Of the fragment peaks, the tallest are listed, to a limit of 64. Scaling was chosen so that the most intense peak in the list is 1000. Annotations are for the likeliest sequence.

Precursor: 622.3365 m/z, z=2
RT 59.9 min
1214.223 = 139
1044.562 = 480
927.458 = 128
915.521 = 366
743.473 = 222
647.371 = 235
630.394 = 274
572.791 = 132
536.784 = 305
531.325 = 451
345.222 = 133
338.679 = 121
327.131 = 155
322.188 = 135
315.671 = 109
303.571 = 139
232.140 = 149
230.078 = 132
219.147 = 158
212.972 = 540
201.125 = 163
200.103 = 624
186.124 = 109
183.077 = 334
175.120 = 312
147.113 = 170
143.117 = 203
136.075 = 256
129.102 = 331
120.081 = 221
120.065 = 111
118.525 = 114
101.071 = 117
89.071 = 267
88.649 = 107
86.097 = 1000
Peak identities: 175.120: y1 +R, 232.140: y2 +G, 345.222: y3 +I, 531.325: y5 +SV, 630.394: y6 +V, 743.473: y7 +L, 915.521: y9 +GD, 1044.562: y10 +E, 200.103: b2 +AQ, 183.077: b2-17, 86.097: imm(L/I), 101.071: imm(Q)
Putative IDs: {"AQEGDLVSVIGR": 0.99}
Molecular formula: C52H90N16O19
Theoretical neutral mass: 1242.6568 Da
Cleavages seen: 8 of 11
From protein: Carboxypeptidase D (CPD, E1BLR9)
Position in protein: 613-624
Measured neutral mass: 1242.658 Da

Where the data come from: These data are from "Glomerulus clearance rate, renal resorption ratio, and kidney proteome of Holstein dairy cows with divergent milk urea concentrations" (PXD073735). The sample derives from Bos taurus. Recorded for this sample: strain: German Holstein; material: kidney cortex and medulla; medium: total mixed ration, 15% crude protein. Enzyme used for proteolysis: trypsin. Instrument = Q Exactive HF.